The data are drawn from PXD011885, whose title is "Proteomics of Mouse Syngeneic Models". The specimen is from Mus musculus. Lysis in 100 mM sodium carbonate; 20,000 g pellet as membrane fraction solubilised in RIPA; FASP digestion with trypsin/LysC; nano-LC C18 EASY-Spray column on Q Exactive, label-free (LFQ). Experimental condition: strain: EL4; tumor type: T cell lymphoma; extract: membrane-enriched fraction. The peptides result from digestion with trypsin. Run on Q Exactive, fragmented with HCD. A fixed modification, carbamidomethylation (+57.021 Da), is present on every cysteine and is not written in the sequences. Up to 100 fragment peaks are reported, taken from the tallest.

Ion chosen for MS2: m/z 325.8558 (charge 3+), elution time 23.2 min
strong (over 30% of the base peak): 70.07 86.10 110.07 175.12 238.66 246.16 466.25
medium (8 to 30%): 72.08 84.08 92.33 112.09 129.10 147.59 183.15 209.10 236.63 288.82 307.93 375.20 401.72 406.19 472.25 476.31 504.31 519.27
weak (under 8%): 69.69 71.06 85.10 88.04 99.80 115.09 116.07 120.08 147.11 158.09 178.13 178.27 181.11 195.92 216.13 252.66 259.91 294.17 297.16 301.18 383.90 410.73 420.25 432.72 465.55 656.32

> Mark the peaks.
ion	m/z
y1	175.12
y2	246.16
y3	375.20
y4	472.25
y4 2+	236.63
b2	294.17
b2 2+	147.59
b4	504.31
b4 2+	252.66
b5 2+	301.18
y1-NH3	158.09
a4	476.31
imm. P	70.07
imm. L/I	86.10
imm. H	110.07
imm. R-NH3	112.09

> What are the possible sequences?
HRPIPEAR (confidence 99%)

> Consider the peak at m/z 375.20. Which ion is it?
m/z 375.20 is identified as y3, representing the last 3 residues (EAR), charge 1+.

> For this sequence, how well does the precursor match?
Theoretical m/z 325.8543; mass error +4.7 ppm.

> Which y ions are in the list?
y1, y2, y3 and y4.

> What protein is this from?
Serum response factor-binding protein 1 (Srfbp1, Q9CZ91), residues 343 to 350.